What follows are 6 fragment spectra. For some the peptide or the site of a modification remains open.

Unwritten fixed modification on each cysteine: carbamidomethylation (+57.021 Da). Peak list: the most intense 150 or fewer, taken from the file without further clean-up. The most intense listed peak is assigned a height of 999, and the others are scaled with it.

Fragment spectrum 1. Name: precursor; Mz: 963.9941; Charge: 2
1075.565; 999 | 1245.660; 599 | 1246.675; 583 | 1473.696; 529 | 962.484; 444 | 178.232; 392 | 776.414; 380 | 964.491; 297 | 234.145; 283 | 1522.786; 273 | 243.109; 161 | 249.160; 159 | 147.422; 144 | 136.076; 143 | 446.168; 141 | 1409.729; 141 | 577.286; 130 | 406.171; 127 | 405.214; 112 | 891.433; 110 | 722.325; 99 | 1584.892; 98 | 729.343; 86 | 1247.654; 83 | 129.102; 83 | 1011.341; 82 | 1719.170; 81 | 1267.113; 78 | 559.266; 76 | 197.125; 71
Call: LYQNYGILADAKDDISK [0.90]
Explained intensity: 53%
Bond coverage: 7 of 16
Measured neutral mass: 1925.974 Da
Order taken from the database: L1-Q3, N4-Y5, G6-I7, L8-A9, A11-K12, D13-I15, S16-K17
Interpreted peaks: 234.15 y2, 577.29 y5, 776.41 y7, 891.43 y8, 1075.57 y10, 1245.66 y12, 1522.79 y14, 405.21 b3, 129.10 y1-H2O, 559.27 y5-H2O, 722.33 b6-NH3, 249.16 a2, 243.11 internal QN, 406.17 internal YQN, 136.08 immonium Y

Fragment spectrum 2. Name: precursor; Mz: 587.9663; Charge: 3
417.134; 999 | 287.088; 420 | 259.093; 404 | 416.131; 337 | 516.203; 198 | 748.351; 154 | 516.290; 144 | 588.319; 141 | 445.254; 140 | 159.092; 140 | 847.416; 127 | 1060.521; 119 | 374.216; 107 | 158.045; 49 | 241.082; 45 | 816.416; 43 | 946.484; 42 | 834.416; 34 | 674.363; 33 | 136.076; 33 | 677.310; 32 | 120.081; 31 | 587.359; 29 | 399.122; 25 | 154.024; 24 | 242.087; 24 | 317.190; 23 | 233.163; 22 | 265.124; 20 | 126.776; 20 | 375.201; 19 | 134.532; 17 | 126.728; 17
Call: [Gln->pyro-Glu]-QSPLHMAVVGGWAAGAAR [0.99]
Explained intensity: 27%
Bond coverage: 9 of 17
Protein match: Uncharacterized protein LOC113500911 (LOC113500911, A0A7E5WAG9)
Measured neutral mass: 1760.877 Da
Order taken from the database: Q1-M6, A16-R18
Interpreted peaks: 317.19 y3, 374.22 y4, 445.25 y5, 516.29 y6, 816.42 y9, 677.31 b6, 748.35 b7, 847.42 b8, 946.48 b9, 1060.52 b11, 265.12 b5-NH3++, 159.09 immonium W

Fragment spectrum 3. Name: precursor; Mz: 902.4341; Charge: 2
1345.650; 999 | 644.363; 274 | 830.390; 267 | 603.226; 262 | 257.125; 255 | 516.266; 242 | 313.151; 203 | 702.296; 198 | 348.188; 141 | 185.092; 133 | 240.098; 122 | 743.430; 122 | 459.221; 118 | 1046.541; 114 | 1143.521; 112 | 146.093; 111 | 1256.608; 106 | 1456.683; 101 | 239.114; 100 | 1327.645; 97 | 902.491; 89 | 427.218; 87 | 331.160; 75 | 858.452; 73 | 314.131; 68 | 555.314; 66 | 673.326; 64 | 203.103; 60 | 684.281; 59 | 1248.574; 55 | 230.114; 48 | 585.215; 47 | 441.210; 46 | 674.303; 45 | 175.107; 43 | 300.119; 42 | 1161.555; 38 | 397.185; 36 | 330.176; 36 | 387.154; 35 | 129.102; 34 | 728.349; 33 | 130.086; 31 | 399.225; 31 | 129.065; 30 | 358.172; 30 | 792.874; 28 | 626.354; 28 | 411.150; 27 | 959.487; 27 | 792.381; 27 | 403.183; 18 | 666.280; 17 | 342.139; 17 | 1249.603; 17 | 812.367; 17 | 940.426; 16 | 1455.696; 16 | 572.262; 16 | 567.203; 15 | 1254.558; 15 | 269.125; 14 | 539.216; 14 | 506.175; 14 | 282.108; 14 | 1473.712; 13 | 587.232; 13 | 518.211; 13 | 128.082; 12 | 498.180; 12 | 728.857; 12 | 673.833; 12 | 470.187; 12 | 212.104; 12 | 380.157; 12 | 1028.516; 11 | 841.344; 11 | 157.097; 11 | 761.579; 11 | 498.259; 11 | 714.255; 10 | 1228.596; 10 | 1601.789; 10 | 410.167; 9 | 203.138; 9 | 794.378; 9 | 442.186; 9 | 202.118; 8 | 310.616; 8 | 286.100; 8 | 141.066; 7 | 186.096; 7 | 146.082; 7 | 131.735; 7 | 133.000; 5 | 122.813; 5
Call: TTQQPSDSTDVKPTDLA [0.99]
Explained intensity: 66%
Bond coverage: 12 of 16
Protein match: Large ribosomal subunit protein bL32m (LOC113500562, A0A2H4WW91)
Measured neutral mass: 1802.854 Da
Order taken from the database: P13-D15, L16-A17
Interpreted peaks: 203.14 y2, 516.27 y5, 644.36 y6, 743.43 y7, 858.45 y8, 959.49 y9, 1046.54 y10, 1161.56 y11, 1248.57 y12, 1345.65 y13, 673.33 y13++, 1473.71 y14, 1601.79 y15, 203.10 b2, 331.16 b3, 459.22 b4, 498.26 y5-H2O, 626.35 y6-H2O, 1028.52 y10-H2O, 1327.65 y13-H2O, 1455.70 y14-H2O, 1456.68 y14-NH3, 728.35 y14-H2O++, 792.38 y15-H2O++, 792.87 y15-NH3++, 185.09 b2-H2O, 313.15 b3-H2O, 314.13 b3-NH3, 441.21 b4-H2O, 442.19 b4-NH3, 175.11 a2, 202.12 internal TQ-CO, 212.10 internal TQ-H2O, 230.11 internal TQ, 257.13 internal QQ, 282.11 internal PSD-H2O, 300.12 internal PSD, 358.17 internal TQQ, 387.15 internal PSDS, 403.18 internal STDV, 427.22 internal PTDL, 603.23 internal PSDSTD, 186.10 b2-H2O isotope, 673.83 y13++ isotope, 728.86 y14-H2O++ isotope

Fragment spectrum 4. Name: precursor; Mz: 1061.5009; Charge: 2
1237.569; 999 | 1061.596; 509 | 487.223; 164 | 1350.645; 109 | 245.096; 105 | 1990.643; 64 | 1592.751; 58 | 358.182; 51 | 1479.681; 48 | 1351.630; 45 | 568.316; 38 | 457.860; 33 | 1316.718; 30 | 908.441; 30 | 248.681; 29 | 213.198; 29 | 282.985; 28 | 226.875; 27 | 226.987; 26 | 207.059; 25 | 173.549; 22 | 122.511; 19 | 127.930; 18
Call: DGIPM[Oxidation]LEIPGECPEAPQPR [0.90]
Explained intensity: 61%
Bond coverage: 5 of 18
Measured neutral mass: 2120.987 Da
Order taken from the database: D1-M5, P9-E14, A15-R19
Interpreted peaks: 568.32 y5, 1237.57 y11, 1350.65 y12, 1479.68 y13, 1592.75 y14, 245.10 internal PM[Oxidation], 487.22 internal PM[Oxidation]LE

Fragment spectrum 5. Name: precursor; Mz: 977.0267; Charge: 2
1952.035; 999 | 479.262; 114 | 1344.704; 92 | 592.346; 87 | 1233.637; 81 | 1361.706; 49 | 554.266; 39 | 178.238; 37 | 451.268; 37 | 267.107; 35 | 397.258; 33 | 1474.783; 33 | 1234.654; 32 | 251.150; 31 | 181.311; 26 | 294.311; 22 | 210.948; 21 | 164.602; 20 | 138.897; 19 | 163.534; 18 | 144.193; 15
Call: LVEHLQTTEGFTLSHLK [0.90]
Explained intensity: 29%
Bond coverage: 4 of 16
Protein match: ATP-dependent RNA helicase (LOC113496661, A0A7E5VTV9)
Measured neutral mass: 1952.039 Da
Order taken from the database: L1-H4, T7-S14, H15-K17
Interpreted peaks: 397.26 y3, 1233.64 y11, 1361.71 y12, 1474.78 y13, 479.26 b4, 592.35 b5, 1344.70 y12-NH3, 451.27 a4

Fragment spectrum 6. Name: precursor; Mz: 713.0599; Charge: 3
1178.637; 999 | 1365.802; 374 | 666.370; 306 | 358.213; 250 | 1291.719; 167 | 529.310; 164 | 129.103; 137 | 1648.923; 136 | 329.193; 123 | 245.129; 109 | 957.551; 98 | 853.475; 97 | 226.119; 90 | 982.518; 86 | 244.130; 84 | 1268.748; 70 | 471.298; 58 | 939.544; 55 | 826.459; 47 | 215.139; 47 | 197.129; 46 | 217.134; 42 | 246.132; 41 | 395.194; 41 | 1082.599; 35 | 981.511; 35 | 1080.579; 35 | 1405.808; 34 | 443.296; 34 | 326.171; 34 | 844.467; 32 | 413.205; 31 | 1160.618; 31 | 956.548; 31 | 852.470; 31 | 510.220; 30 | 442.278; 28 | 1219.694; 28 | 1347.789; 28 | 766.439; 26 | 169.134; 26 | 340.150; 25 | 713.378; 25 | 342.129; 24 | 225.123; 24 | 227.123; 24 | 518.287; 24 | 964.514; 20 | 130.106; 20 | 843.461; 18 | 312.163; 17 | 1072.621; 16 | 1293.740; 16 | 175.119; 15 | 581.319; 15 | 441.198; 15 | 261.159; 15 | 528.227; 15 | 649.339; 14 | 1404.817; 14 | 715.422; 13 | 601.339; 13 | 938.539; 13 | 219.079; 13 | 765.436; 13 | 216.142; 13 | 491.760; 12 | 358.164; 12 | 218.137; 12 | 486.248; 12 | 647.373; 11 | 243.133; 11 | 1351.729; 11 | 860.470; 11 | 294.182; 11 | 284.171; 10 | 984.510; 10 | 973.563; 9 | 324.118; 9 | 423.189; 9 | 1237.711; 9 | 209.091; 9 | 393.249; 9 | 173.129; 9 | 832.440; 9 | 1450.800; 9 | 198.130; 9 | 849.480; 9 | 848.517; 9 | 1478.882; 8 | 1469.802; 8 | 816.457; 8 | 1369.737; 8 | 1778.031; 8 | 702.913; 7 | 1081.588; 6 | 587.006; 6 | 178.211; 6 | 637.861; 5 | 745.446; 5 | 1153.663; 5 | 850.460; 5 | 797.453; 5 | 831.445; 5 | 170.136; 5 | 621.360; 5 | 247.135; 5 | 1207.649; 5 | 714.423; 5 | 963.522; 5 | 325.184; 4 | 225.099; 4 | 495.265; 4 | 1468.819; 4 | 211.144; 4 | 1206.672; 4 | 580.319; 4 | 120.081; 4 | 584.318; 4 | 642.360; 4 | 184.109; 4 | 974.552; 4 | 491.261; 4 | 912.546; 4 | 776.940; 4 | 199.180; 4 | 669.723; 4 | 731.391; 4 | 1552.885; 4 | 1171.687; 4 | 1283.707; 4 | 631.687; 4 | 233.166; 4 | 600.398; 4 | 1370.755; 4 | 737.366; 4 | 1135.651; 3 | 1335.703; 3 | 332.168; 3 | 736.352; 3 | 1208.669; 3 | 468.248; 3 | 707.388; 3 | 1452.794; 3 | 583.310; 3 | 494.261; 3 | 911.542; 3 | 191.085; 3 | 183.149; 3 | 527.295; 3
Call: IVEGSPLASLVSLWHHHVR [0.60]
Measured neutral mass: 2136.158 Da
Interpreted peaks: 175.12 y1, 984.51 y7, 1283.71 y10, 642.36 y10++, 826.46 y14++, 486.25 b5, 583.31 b6, 1153.66 b12, 1452.79 b14, 468.25 b5-H2O, 1135.65 b12-H2O, 707.39 precursor-NH3+++

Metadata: Species in the dataset: Spodoptera frugiperda and Trichoplusia ni. The proteins had been digested by trypsin. Fragment peaks have been charge-reduced to 1+ wherever their charge could be determined.